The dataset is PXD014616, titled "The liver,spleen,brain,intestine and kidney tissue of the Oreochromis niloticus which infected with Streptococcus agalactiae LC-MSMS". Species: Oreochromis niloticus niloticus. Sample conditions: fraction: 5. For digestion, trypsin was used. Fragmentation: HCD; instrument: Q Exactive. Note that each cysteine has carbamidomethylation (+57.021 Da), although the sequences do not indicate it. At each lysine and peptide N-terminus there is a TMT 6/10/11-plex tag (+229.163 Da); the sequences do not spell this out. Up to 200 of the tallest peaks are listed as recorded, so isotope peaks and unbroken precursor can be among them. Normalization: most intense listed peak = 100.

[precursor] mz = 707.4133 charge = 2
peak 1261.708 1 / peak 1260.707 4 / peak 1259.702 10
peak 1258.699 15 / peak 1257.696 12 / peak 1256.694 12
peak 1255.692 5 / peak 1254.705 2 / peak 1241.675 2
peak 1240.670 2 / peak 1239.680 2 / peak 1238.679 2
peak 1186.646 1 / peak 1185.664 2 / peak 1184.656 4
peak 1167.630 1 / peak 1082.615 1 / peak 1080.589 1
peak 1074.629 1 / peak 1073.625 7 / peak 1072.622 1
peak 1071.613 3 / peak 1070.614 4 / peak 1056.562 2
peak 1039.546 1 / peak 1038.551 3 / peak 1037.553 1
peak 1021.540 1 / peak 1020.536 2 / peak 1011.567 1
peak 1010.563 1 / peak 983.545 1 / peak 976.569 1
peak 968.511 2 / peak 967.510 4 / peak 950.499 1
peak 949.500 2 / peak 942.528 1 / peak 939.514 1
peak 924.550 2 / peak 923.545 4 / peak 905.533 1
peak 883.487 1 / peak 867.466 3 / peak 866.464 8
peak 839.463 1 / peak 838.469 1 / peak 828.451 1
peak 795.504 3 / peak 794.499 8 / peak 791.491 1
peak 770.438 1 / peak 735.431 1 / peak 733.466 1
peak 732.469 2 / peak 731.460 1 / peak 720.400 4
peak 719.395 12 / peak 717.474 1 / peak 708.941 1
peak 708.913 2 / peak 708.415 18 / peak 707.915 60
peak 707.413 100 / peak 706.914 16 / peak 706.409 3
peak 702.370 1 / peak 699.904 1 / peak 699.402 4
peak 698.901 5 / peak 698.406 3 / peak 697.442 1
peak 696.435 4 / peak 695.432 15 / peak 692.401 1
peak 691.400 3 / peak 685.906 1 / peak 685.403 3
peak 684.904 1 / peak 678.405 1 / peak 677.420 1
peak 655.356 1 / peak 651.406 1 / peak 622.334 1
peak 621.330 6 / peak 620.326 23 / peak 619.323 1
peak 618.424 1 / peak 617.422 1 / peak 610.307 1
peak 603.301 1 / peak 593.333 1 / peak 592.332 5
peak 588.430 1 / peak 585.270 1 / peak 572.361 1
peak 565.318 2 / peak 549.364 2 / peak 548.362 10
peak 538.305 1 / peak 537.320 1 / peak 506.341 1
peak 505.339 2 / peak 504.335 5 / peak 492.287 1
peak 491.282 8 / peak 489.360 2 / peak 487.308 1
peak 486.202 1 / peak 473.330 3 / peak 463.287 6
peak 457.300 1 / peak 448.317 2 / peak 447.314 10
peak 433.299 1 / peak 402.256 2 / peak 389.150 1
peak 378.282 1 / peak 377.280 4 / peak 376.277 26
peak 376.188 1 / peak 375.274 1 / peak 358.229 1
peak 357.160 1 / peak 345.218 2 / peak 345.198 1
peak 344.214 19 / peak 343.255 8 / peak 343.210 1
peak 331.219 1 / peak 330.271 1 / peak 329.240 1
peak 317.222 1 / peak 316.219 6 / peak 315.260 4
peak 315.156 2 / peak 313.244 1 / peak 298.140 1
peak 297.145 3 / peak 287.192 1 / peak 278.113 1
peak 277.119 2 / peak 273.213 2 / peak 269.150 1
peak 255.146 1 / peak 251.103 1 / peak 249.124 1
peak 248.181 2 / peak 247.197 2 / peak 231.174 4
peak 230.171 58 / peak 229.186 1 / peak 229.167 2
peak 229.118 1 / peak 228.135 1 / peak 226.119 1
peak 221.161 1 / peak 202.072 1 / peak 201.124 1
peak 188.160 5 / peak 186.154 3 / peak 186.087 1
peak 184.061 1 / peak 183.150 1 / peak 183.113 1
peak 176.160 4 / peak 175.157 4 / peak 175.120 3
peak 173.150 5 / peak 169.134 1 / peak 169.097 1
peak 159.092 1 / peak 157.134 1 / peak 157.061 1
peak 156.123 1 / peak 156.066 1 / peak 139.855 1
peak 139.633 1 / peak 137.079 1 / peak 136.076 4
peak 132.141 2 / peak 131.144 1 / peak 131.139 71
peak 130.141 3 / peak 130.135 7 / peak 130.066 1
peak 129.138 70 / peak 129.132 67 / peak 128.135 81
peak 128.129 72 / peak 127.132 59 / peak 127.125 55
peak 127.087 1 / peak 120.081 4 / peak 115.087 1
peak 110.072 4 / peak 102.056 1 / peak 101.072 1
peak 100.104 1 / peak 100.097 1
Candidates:
1) NFEVFTAK 0.99
Chemical formula: C61[13C]8H106N12[15N]2O17
Monoisotopic mass: 1412.8069 Da
Precursor error: +3.6 ppm
Explained intensity: 81%
Bonds covered: 7 of 7
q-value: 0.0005
Measured neutral mass: 1412.812 Da
Order not shown by the fragments: none
Interpreted peaks:
y1	376.277
y2	447.314
y3	548.362
y4	695.432
y5	794.499
y6	923.545
y7	1070.614
b1	344.214
b2	491.282
b3	620.326
b4	719.395
b5	866.464
b6	967.510
b7	1038.551
y4-H2O	677.420
y4-NH3	678.405
y6-H2O	905.533
b3-NH3	603.301
b4-NH3	702.370
b6-H2O	949.500
b7-H2O	1020.536
a1	316.219
a2	463.287
a3	592.332
a4	691.400
a5	838.469
a6	939.514
precursor-H2O 2+	698.406
precursor-NH3 2+	698.901
precursor 2+	707.413
EV-CO internal	201.124
EV internal	229.118
FT internal	249.124
FE internal	277.119
FEV internal	376.188
immonium E	102.056
immonium F	120.081
tag ion	230.171
tag reporter	127.125
tag reporter	127.132
tag reporter	128.129
tag reporter	128.135
tag reporter	129.132
tag reporter	129.138
tag reporter	130.135
tag reporter	130.141
tag reporter	131.139
tag reporter	131.144
tag reporter 13C	132.141
tag ion 13C	231.174
a1 13C	317.222
b1 13C	345.218
y1 13C	377.280
y1 13C2	378.282
y2 13C	448.317
b2 13C	492.287
y3 13C	549.364
a3 13C	593.333
b3 13C	621.330
b3 13C2	622.334
a4 13C	692.401
y4 13C	696.435
y4 13C2	697.442
precursor-NH3 2+ 13C	699.402
precursor-NH3 2+ 13C2	699.904
precursor 2+ 13C	707.915
precursor 2+ 13C2	708.415
precursor 2+ 13C3	708.913
b4 13C	720.400
y5 13C	795.504
b5 13C	867.466
y6 13C	924.550
b6-H2O 13C	950.499
b6 13C	968.511
b7-H2O 13C	1021.540
b7 13C	1039.546
y7 13C	1071.613
y7 13C2	1072.622